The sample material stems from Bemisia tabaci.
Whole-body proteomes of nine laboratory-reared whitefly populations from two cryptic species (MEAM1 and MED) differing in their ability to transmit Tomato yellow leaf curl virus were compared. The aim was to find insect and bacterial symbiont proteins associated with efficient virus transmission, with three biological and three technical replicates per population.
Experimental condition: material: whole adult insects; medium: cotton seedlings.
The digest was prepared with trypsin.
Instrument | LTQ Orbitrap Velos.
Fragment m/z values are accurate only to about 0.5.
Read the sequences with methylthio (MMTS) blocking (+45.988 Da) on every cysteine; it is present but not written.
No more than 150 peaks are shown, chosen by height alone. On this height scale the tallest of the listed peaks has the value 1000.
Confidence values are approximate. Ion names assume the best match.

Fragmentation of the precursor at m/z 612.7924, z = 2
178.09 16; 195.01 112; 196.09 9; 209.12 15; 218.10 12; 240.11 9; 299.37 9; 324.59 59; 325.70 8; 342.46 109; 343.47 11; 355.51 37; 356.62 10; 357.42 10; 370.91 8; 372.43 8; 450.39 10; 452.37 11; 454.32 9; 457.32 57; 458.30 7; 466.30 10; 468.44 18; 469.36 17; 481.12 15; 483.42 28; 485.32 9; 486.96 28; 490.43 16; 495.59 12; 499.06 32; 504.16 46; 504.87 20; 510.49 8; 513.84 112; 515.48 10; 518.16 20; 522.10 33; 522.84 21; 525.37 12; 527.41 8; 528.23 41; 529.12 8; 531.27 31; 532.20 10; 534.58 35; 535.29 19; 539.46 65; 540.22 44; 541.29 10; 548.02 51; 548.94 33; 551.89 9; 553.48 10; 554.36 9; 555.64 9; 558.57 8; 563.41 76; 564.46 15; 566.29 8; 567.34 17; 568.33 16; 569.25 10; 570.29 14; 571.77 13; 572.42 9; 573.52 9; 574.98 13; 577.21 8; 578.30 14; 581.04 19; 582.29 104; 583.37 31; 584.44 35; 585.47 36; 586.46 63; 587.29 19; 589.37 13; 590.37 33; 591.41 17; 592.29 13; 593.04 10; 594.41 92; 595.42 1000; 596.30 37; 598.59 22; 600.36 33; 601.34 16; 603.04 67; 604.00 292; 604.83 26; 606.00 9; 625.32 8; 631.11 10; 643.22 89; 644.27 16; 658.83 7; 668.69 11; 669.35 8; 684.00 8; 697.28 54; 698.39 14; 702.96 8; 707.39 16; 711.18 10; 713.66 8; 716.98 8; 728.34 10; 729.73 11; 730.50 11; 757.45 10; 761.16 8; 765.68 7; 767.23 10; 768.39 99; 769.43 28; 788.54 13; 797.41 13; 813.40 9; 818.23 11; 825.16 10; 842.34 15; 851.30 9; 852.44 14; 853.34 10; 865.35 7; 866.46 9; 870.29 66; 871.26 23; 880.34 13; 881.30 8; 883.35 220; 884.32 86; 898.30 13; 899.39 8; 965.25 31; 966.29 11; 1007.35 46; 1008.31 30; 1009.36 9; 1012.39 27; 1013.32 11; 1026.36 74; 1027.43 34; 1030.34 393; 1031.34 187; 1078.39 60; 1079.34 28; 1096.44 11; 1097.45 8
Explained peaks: y5 = 582.29; y6 = 697.28; y7 = 768.39; y8 = 883.35; y9 = 1030.34; b2 = 195.01; b5 = 528.23; b6 = 643.22; b8 = 870.29; b9 = 1007.35; b10 = 1078.39; y9-18 = 1012.39; prec-18^2 = 604.00; b5 13C = 529.12; y5 13C = 583.37; b6 13C = 644.27; y6 13C = 698.39; y7 13C = 769.43; b8 13C = 871.26; y8 13C = 884.32; b9 13C = 1008.31; y9-18 13C = 1013.32; y9 13C = 1031.34; b10 13C = 1079.34
Best match: GHFDADNIHAK
Confidence: 99%
PTMs: none
Calculated monoisotopic mass: 1223.5683 Da
Explained intensity: 37%
Cleavages seen: 8 of 10
Protein match: SH3 domain-containing protein (BEMITA_LOCUS3371, A0A9P0CBB6)
Species: Bemisia tabaci
Neutral mass: 1223.570 Da
Order not fixed by the main ion series: G1-H2, N7-I8